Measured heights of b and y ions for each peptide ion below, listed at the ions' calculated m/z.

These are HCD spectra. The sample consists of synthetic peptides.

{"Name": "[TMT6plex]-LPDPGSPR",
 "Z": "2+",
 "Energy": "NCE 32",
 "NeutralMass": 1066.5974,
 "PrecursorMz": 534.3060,
 "mz_values": [272.17, 343.25, 513.28, 555.33, 725.36, 796.44],
 "intensity_values": [100, 1600, 9999, 7499, 600, 200],
 "annotation": ["y2", "b1", "y5", "b3", "y7", "b6"]}

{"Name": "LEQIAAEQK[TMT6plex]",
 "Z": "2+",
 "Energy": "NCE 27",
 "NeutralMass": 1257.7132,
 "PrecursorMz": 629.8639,
 "mz_values": [243.13, 371.19, 376.28, 484.28, 504.33, 508.80, 555.31, 626.35, 633.38, 704.41, 775.45, 888.54],
 "intensity_values": [2300, 8197, 4399, 2700, 5898, 2600, 2199, 1700, 6401, 9301, 9999, 3200],
 "annotation": ["b2", "b3", "y1", "b4", "y2", "y7 2+", "b5", "b6", "y3", "y4", "y5", "y6"]}

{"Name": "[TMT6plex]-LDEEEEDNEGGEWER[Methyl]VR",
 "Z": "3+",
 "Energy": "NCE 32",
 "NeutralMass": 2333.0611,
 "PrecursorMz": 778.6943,
 "mz_values": [175.12, 222.66, 274.19, 343.25, 380.22, 444.30, 458.28, 473.25, 501.76, 566.28, 587.32, 623.30, 680.82, 716.37, 745.34, 759.43, 809.86, 845.41, 874.38, 938.90, 974.45, 996.41, 1002.51, 1030.95, 1080.48, 1089.48, 1203.52, 1332.56, 1575.65],
 "intensity_values": [1500, 2099, 200, 700, 1899, 300, 1899, 300, 4199, 500, 800, 9999, 1500, 1700, 1300, 200, 900, 2099, 900, 2300, 1100, 1700, 500, 800, 1000, 6201, 500, 800, 400],
 "annotation": ["y1", "y3 2+", "y2", "b1", "y5 2+", "y3", "b2", "y7 2+", "y8 2+", "y9 2+", "b3", "y10 2+", "y11 2+", "b4", "y12 2+", "y5", "y13 2+", "b5", "y14 2+", "y15 2+", "b6", "y16 2+", "y8", "b15 2+", "b16 2+", "b7", "b8", "b9", "b12"]}

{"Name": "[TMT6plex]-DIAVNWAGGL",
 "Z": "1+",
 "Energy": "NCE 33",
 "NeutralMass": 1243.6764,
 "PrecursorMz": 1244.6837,
 "mz_values": [317.18, 345.20, 458.28, 503.26, 529.32, 628.39, 742.43, 928.51, 999.55, 1056.57, 1113.59],
 "intensity_values": [100, 3999, 4299, 200, 9999, 7597, 8998, 3701, 2600, 900, 700],
 "annotation": ["y4", "b1", "b2", "y5", "b3", "b4", "b5", "b6", "b7", "b8", "b9"]}

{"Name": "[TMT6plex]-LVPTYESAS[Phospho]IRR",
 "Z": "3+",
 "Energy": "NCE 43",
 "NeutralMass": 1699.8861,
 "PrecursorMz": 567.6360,
 "mz_values": [166.11, 175.12, 222.66, 331.22, 343.25, 442.32, 539.38, 640.42, 803.49, 932.53],
 "intensity_values": [100, 3999, 600, 300, 5097, 9999, 200, 3200, 500, 200],
 "annotation": ["y2 2+", "y1", "y3 2+", "y2", "b1", "b2", "b3", "b4", "b5", "b6"]}

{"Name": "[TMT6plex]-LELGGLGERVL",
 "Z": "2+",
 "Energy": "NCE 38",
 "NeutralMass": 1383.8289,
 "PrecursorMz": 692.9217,
 "mz_values": [132.10, 231.17, 343.25, 387.27, 472.30, 516.31, 573.34, 577.84, 585.38, 627.37, 642.40, 686.42, 699.42, 743.44, 800.46, 812.51, 869.53, 913.55, 998.57, 1042.59],
 "intensity_values": [400, 1500, 5297, 3999, 8598, 300, 1100, 9999, 2800, 1800, 1899, 500, 6098, 1000, 4399, 4299, 2700, 4699, 2500, 4599],
 "annotation": ["y1", "y2", "b1", "y3", "b2", "y4", "y5", "b9 2+", "b3", "b10 2+", "b4", "y6", "b5", "y7", "y8", "b6", "b7", "y9", "b8", "y10"]}

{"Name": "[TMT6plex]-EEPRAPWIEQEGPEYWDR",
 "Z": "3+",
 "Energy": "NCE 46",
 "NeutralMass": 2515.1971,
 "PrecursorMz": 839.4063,
 "mz_values": [175.12, 290.15, 359.21, 371.21, 406.73, 455.25, 476.23, 488.26, 548.29, 585.31, 604.83, 639.29, 669.36, 733.39, 741.41, 797.91, 812.45, 826.42, 865.38, 922.41, 939.47, 1051.45, 1095.58, 1179.51, 1308.55, 1337.71],
 "intensity_values": [9999, 1000, 5400, 2400, 200, 300, 900, 7900, 1200, 500, 600, 1800, 1100, 700, 300, 500, 200, 500, 400, 1300, 100, 300, 200, 300, 300, 100],
 "annotation": ["y1", "y2", "b1", "b4 2+", "b5 2+", "b6 2+", "y3", "b2", "b7 2+", "b3", "b8 2+", "y4", "b9 2+", "b10 2+", "b4", "b11 2+", "b5", "b12 2+", "y6", "y7", "b14 2+", "y8", "b7", "y9", "y10", "b9"]}

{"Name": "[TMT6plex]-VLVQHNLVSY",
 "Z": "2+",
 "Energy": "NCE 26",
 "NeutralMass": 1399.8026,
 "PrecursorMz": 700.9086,
 "mz_values": [269.11, 329.24, 403.76, 442.32, 460.78, 517.32, 541.39, 566.86, 610.37, 669.45, 732.37, 806.51, 920.55, 1033.64],
 "intensity_values": [200, 100, 700, 100, 6801, 9999, 300, 7001, 1899, 900, 200, 600, 200, 100],
 "annotation": ["y2", "b1", "b5 2+", "b2", "b6 2+", "b7 2+", "b3", "b8 2+", "b9 2+", "b4", "y6", "b5", "b6", "b7"]}

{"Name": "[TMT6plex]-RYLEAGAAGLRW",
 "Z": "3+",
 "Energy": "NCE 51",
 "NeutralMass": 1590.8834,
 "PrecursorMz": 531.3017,
 "mz_values": [193.64, 205.10, 275.17, 331.71, 361.20, 386.27, 396.23, 431.75, 460.26, 474.28, 495.78, 531.30, 549.33, 559.81, 602.34, 616.35, 662.42, 673.38, 730.40, 791.46, 801.44, 862.50, 919.52, 990.56, 1061.59],
 "intensity_values": [9101, 900, 1800, 700, 1000, 4299, 6401, 2300, 9999, 800, 6298, 6899, 1700, 700, 3000, 1600, 1000, 1400, 2500, 2700, 1999, 800, 6298, 2600, 800],
 "annotation": ["b1 2+", "y1", "b2 2+", "b3 2+", "y2", "b1", "b4 2+", "b5 2+", "b6 2+", "y3", "b7 2+", "b8 2+", "b2", "b9 2+", "y5", "b10 2+", "b3", "y6", "y7", "b4", "y8", "b5", "b6", "b7", "b8"]}

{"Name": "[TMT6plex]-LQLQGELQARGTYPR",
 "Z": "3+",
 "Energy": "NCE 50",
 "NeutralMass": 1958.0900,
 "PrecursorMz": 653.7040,
 "mz_values": [175.12, 272.17, 343.25, 375.21, 435.24, 471.31, 531.30, 536.28, 584.40, 593.30, 688.36, 712.46, 769.48, 898.52, 948.50, 1011.60, 1190.63],
 "intensity_values": [4399, 2500, 6298, 300, 1100, 9999, 200, 500, 2500, 1700, 100, 1300, 1200, 1100, 400, 200, 100],
 "annotation": ["y1", "y2", "b1", "y6 2+", "y3", "b2", "y9 2+", "y4", "b3", "y5", "y12 2+", "b4", "b5", "b6", "y8", "b7", "y10"]}

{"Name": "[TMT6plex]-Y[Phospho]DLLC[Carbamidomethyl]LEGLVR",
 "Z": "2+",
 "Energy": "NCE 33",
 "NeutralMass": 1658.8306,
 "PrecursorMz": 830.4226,
 "mz_values": [175.12, 274.19, 387.27, 444.29, 473.20, 573.34, 588.23, 686.42, 701.31, 814.39, 846.45, 959.53, 974.43, 1072.62, 1087.51, 1187.65, 1216.55, 1273.57, 1386.66, 1485.73],
 "intensity_values": [9198, 1200, 900, 8998, 1800, 1899, 9999, 1700, 3100, 5800, 3300, 2300, 2700, 6601, 1700, 1600, 3999, 2099, 1600, 1899],
 "annotation": ["y1", "y2", "y3", "y4", "b1", "y5", "b2", "y6", "b3", "b4", "y7", "y8", "b5", "y9", "b6", "y10", "b7", "b8", "b9", "b10"]}

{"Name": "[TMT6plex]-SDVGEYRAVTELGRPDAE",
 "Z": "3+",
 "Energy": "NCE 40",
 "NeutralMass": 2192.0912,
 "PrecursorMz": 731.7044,
 "mz_values": [148.06, 219.10, 317.20, 334.12, 431.18, 432.23, 518.77, 531.30, 554.29, 587.28, 588.32, 603.82, 644.30, 654.34, 657.34, 717.36, 718.86, 738.88, 757.38, 775.41, 803.92, 831.91, 880.42, 881.44, 886.43, 938.96, 987.47, 1086.54, 1157.58],
 "intensity_values": [2099, 1500, 1600, 600, 4299, 9999, 2099, 2300, 500, 200, 3999, 500, 1200, 600, 200, 6801, 3100, 2900, 2099, 600, 1100, 300, 700, 2099, 800, 200, 1899, 800, 900],
 "annotation": ["y1", "y2", "b1", "y3", "y4", "b2", "b7 2+", "b3", "b8 2+", "y5", "b4", "b9 2+", "y6", "b10 2+", "y12 2+", "b5", "b11 2+", "y13 2+", "y7", "b12 2+", "b13 2+", "y15 2+", "b6", "y16 2+", "y8", "y17 2+", "y9", "y10", "y11"]}

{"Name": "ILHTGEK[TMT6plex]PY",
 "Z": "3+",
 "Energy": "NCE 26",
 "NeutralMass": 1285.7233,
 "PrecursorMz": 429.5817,
 "mz_values": [182.08, 227.18, 279.13, 318.70, 326.18, 364.23, 383.22, 462.26, 465.28, 504.81, 522.30, 530.78, 553.33, 587.33, 636.39, 651.35, 822.46, 923.50],
 "intensity_values": [300, 100, 8598, 100, 100, 1700, 800, 100, 600, 9999, 300, 300, 200, 400, 300, 900, 100, 300],
 "annotation": ["y1", "b2", "y2", "y3 2+", "b6 2+", "b3", "y4 2+", "y6 2+", "b4", "b7 2+", "b5", "y7 2+", "b8 2+", "y8 2+", "y3", "b6", "y5", "y6"]}

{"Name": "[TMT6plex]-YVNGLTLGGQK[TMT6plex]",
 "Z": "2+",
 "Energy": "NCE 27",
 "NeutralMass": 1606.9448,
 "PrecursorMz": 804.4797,
 "mz_values": [376.28, 393.23, 492.30, 504.33, 561.36, 606.34, 618.38, 663.37, 731.46, 776.45, 832.51, 877.50, 990.58, 1002.61, 1116.66, 1215.73, 1232.68],
 "intensity_values": [6801, 9999, 8300, 2099, 2600, 4599, 9901, 1500, 3899, 8398, 7299, 4799, 3100, 3701, 6298, 5600, 1500],
 "annotation": ["y1", "b1", "b2", "y2", "y3", "b3", "y4", "b4", "y5", "b5", "y6", "b6", "b7", "y8", "y9", "y10", "b10"]}